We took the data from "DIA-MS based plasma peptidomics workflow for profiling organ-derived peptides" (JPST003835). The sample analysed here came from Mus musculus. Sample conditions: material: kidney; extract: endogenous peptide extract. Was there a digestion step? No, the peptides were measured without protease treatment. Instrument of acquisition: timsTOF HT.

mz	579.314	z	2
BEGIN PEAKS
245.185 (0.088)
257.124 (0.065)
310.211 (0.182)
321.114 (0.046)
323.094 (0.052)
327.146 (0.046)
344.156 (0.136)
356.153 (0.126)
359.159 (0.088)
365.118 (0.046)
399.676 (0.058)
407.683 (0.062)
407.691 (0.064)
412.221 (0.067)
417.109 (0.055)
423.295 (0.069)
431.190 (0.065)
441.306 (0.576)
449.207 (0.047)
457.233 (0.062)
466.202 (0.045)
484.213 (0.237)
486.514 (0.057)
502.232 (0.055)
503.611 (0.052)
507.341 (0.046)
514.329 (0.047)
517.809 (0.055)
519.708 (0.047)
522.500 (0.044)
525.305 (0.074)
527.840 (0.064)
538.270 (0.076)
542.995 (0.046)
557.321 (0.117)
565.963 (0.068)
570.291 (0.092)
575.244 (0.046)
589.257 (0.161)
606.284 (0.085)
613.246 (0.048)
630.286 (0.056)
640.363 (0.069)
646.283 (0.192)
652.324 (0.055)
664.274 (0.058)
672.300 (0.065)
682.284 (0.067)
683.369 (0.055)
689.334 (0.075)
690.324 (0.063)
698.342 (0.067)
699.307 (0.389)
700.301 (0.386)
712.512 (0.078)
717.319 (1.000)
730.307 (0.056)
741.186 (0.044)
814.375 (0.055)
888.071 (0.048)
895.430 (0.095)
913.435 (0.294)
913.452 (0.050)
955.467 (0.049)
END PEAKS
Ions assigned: [(245.185, "y_2"), (257.124, "internal QQ"), (310.211, "internal PVL"), (344.156, "b_3"), (423.295, "y_4-H2O"), (431.190, "b_4"), (441.306, "y_4"), (484.213, "b_5-H2O"), (502.232, "b_5"), (589.257, "b_6"), (646.283, "b_7"), (699.307, "b_8-H2O"), (700.301, "b_8-NH3"), (717.319, "b_8"), (814.375, "b_9"), (895.430, "b_10-H2O"), (913.435, "b_10")]
Hits:
- SQQSASGAPVLL [99%]
Modifications: none; Calculated mass: 1156.6088 Da; Observed mass: 1156.613 Da; Order not shown by the fragments: S1-Q3